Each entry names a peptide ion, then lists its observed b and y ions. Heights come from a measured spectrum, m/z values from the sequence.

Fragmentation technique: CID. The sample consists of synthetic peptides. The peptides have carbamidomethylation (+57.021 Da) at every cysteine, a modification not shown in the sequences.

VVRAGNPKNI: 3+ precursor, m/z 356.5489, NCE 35
132.1019 5.55 (y1)
199.1441 11.11 (b2)
213.6448 5.55 (b4(2+))
236.1499 44.43 (y4(2+))
242.1555 2.78 (b5(2+))
299.1770 36.11 (b6(2+))
321.6821 5.55 (y6(2+))
347.7034 25.00 (b7(2+))
374.2398 2.78 (y3)
411.7509 36.11 (b8(2+))
426.2823 8.33 (b4)
435.2512 100.00 (y8(2+))
468.7723 55.57 (b9(2+))
471.2926 61.13 (y4)
483.3038 8.33 (b5)
484.7854 52.78 (y9(2+))
597.3467 13.89 (b6)

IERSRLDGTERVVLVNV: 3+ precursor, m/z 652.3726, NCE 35
232.1292 2.38 (y2)
331.1976 2.38 (y3)
378.2298 1.19 (b6(2+))
399.2350 7.14 (b3)
435.7432 100.00 (b7(2+))
464.2847 1.19 (y8(2+))
543.3501 1.19 (y5)
579.2991 8.34 (b10(2+))
642.4185 4.76 (y6)
735.4254 1.19 (y13(2+))
755.4523 1.19 (b6)
756.4181 3.57 (b13(2+))
778.9414 4.76 (y14(2+))
798.5196 4.76 (y7)
812.9601 8.34 (b14(2+))
862.4943 9.53 (b15(2+))
870.4792 2.38 (b7)
919.5157 8.34 (b16(2+))
1085.6313 30.96 (y10)

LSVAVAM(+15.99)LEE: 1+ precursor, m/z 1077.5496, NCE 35
390.1871 12.07 (y3)
470.2973 5.17 (b5)
537.2225 25.85 (y4)
541.3344 8.62 (b6)
608.2596 53.47 (y5)
688.3698 41.38 (b7)
707.3280 32.76 (y6)
778.3651 44.82 (y7)
801.4539 70.70 (b8)
877.4335 27.59 (y8)
930.4965 100.00 (b9)
964.4656 1.72 (y9)

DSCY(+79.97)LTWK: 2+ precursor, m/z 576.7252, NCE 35
203.0663 4.00 (b2)
333.1921 24.00 (y2)
363.0969 7.00 (b3)
434.2398 27.00 (y3)
475.6957 100.00 (y6(2+))
519.2117 17.00 (y7(2+))
547.3239 20.00 (y4)
606.1265 8.00 (b4)
719.2106 8.00 (b5)
790.3535 68.99 (y5)
820.2583 10.00 (b6)
950.3842 25.00 (y6)
1006.3376 6.00 (b7)

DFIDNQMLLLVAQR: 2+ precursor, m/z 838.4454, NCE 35
263.1026 4.00 (b2)
303.1775 10.00 (y2)
374.2146 100.00 (y3)
376.1867 4.00 (b3)
473.2831 74.02 (y4)
491.2137 4.00 (b4)
586.3671 74.02 (y5)
593.3423 1.00 (y10(2+))
605.2566 3.00 (b5)
650.8557 2.00 (y11(2+))
699.4512 48.00 (y6)
707.3978 18.01 (y12(2+))
733.3151 14.00 (b6)
780.9319 2.00 (y13(2+))
812.5353 37.99 (y7)
864.3557 12.00 (b7)
943.5757 31.01 (y8)
977.4397 20.00 (b8)
1071.6343 12.00 (y9)
1090.5238 42.99 (b9)
1185.6772 18.01 (y10)
1203.6078 54.98 (b10)
1300.7042 21.00 (y11)
1302.6763 89.01 (b11)
1373.7134 15.00 (b12)
1413.7882 1.00 (y12)
1501.7720 4.00 (b13)

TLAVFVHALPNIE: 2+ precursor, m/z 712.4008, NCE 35
261.1445 1.00 (y2)
472.2402 73.00 (y4)
582.3322 6.00 (b11(2+))
585.3243 1.00 (y5)
631.3813 1.00 (b6)
638.8743 33.01 (b12(2+))
793.4203 2.00 (y7)
839.4774 2.00 (b8)
892.4887 2.00 (y8)
952.5615 100.00 (b9)
1039.5571 3.00 (y9)
1163.6571 4.00 (b11)

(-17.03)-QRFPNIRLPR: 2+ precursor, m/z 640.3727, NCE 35
268.1404 100.00 (b2)
272.1717 26.00 (y2)
313.6559 4.00 (b5(2+))
370.1979 8.00 (b6(2+))
385.2558 35.01 (y3)
415.2088 41.99 (b3)
433.2720 20.00 (y7(2+))
448.2485 38.99 (b7(2+))
504.7905 25.00 (b8(2+))
506.8062 50.00 (y8(2+))
512.2616 16.00 (b4)
541.3569 16.00 (y4)
553.3169 28.00 (b9(2+))
584.8568 15.00 (y9(2+))
626.3045 39.99 (b5)
654.4410 13.00 (y5)
739.3886 17.00 (b6)
768.4839 5.00 (y6)
865.5366 68.99 (y7)
895.4897 28.00 (b7)
1008.5737 15.00 (b8)
1012.6050 64.01 (y8)
1105.6265 8.00 (b9)

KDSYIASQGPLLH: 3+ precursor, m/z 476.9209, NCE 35
156.0768 6.90 (y1)
240.1525 14.94 (y4(2+))
244.1292 2.30 (b2)
269.1608 24.13 (y2)
304.1579 2.30 (b5(2+))
331.1612 2.30 (b3)
332.6925 16.09 (y6(2+))
339.6765 26.44 (b6(2+))
376.2085 54.00 (y7(2+))
382.2449 12.65 (y3)
383.1925 29.88 (b7(2+))
411.7271 21.84 (y8(2+))
447.2218 26.44 (b8(2+))
468.2691 13.79 (y9(2+))
479.2976 2.30 (y4)
494.2245 8.04 (b4)
524.2589 3.45 (b10(2+))
536.3191 100.00 (y5)
549.8007 3.45 (y10(2+))
580.8010 2.30 (b11(2+))
593.3168 2.30 (y11(2+))
607.3086 44.82 (b5)
637.3430 8.04 (b12(2+))
650.8303 2.30 (y12(2+))
664.3777 21.84 (y6)
678.3457 43.68 (b6)
751.4097 12.65 (y7)
765.3777 12.65 (b7)
822.4468 3.45 (y8)
893.4363 5.75 (b8)
950.4578 3.45 (b9)

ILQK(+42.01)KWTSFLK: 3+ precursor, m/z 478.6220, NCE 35
227.1754 10.00 (b2)
327.2209 2.00 (b5(2+))
355.2340 2.00 (b3)
391.2158 2.00 (y6(2+))
420.2605 4.00 (b6(2+))
455.2633 3.00 (y7(2+))
470.7844 2.00 (b7(2+))
494.2973 5.00 (y4)
525.3395 2.00 (b4)
540.3160 16.00 (y8(2+))
587.8346 2.00 (b9(2+))
595.3450 64.99 (y5)
604.3453 100.00 (y9(2+))
644.3766 4.00 (b10(2+))
653.4344 2.00 (b5)
660.8873 52.00 (y10(2+))
781.4243 3.00 (y6)

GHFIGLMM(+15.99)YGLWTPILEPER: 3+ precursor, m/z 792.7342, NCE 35
342.1561 3.00 (b3)
401.2143 21.00 (y3)
427.2425 25.00 (y7(2+))
455.2401 2.00 (b4)
477.7664 9.00 (y8(2+))
512.2616 3.00 (b5)
530.2569 18.99 (y4)
533.7461 1.00 (b9(2+))
562.2568 8.00 (b10(2+))
570.8060 6.00 (y9(2+))
618.7988 16.00 (b11(2+))
625.3456 2.00 (b6)
627.3481 1.00 (y10(2+))
643.3409 17.00 (y5)
655.8588 5.00 (y11(2+))
711.8385 28.00 (b12(2+))
737.3904 2.00 (y12(2+))
756.4250 6.00 (y6)
762.3623 89.01 (b13(2+))
810.8887 2.00 (b14(2+))
853.4778 100.00 (y7)
867.4307 10.00 (b15(2+))
876.4284 1.00 (y14(2+))
903.4216 2.00 (b8)
923.9728 23.00 (b16(2+))
954.5255 34.01 (y8)
988.4941 33.01 (b17(2+))
1066.4849 3.00 (b9)
1101.5417 2.00 (b19(2+))
1123.5063 7.00 (b10)
1140.6047 15.00 (y9)
1236.5905 8.00 (b11)
1310.7103 3.00 (y11)
1422.6697 3.00 (b12)
1523.7174 6.00 (b13)

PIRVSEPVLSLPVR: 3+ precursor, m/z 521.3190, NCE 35
175.1190 3.00 (y1)
186.1237 1.00 (y3(2+))
211.1441 2.00 (b2)
242.6657 4.00 (y4(2+))
274.1874 1.00 (y2)
277.1765 3.00 (b5(2+))
286.1818 2.00 (y5(2+))
341.6978 3.00 (b6(2+))
342.7238 27.00 (y6(2+))
367.2452 2.00 (b3)
371.2401 68.99 (y3)
390.2242 42.99 (b7(2+))
392.2580 2.00 (y7(2+))
439.7584 89.01 (b8(2+))
440.7844 28.00 (y8(2+))
466.3136 4.00 (b4)
484.3242 26.00 (y4)
496.3004 100.00 (b9(2+))
505.3057 9.00 (y9(2+))
539.8164 26.00 (b10(2+))
548.8217 1.00 (y10(2+))
553.3456 3.00 (b5)
571.3562 81.98 (y5)
596.3585 18.01 (b11(2+))
598.3559 2.00 (y11(2+))
644.8848 4.00 (b12(2+))
676.4064 4.00 (y12(2+))
682.3882 25.00 (b6)
684.4403 68.02 (y6)
694.4190 2.00 (b13(2+))
732.9485 3.00 (y13(2+))
779.4410 2.00 (b7)
783.5087 4.00 (y7)
878.5094 34.01 (b8)
880.5615 2.00 (y8)
991.5935 3.00 (b9)
1078.6255 2.00 (b10)

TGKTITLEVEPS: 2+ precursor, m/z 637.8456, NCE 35
203.1026 38.99 (y2)
287.1714 2.00 (b3)
332.1452 7.00 (y3)
358.2211 3.00 (b7(2+))
431.2137 2.00 (y4)
472.2766 3.00 (b9(2+))
501.3031 12.00 (b5)
536.7979 7.00 (b10(2+))
560.2562 16.00 (y5)
585.3243 11.00 (b11(2+))
602.3508 6.00 (b6)
673.3403 3.00 (y6)
715.4349 27.00 (b7)
774.3880 7.00 (y7)
844.4775 13.00 (b8)
943.5459 25.00 (b9)
1072.5885 100.00 (b10)

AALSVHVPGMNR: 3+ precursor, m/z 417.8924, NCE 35
143.0815 6.00 (b2)
256.1656 2.00 (b3)
287.6419 6.00 (y5(2+))
339.7003 4.00 (b7(2+))
343.1976 1.00 (b4)
388.2267 1.00 (b8(2+))
405.7056 3.00 (y7(2+))
455.2398 4.00 (y8(2+))
498.7558 32.01 (y9(2+))
555.2979 100.00 (y10(2+))
574.2766 5.00 (y5)
579.3250 1.00 (b6)
590.8164 6.00 (y11(2+))
678.3933 2.00 (b7)

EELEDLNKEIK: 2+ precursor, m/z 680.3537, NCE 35
259.0925 10.00 (b2)
260.1969 38.99 (y2)
372.1765 9.00 (b3)
372.7343 2.00 (y6(2+))
389.2395 9.00 (y3)
430.2478 7.00 (y7(2+))
486.2376 7.00 (b8(2+))
494.7691 8.00 (y8(2+))
501.2191 3.00 (b4)
517.3344 10.00 (y4)
550.7590 3.00 (b9(2+))
551.3112 100.00 (y9(2+))
607.3010 14.00 (b10(2+))
616.2460 37.01 (b5)
631.3774 26.00 (y5)
729.3301 7.00 (b6)
744.4614 34.01 (y6)
843.3730 6.00 (b7)
859.4883 50.98 (y7)
971.4680 9.00 (b8)
988.5309 35.01 (y8)
1100.5106 47.00 (b9)
1101.6150 34.01 (y9)
1213.5947 25.00 (b10)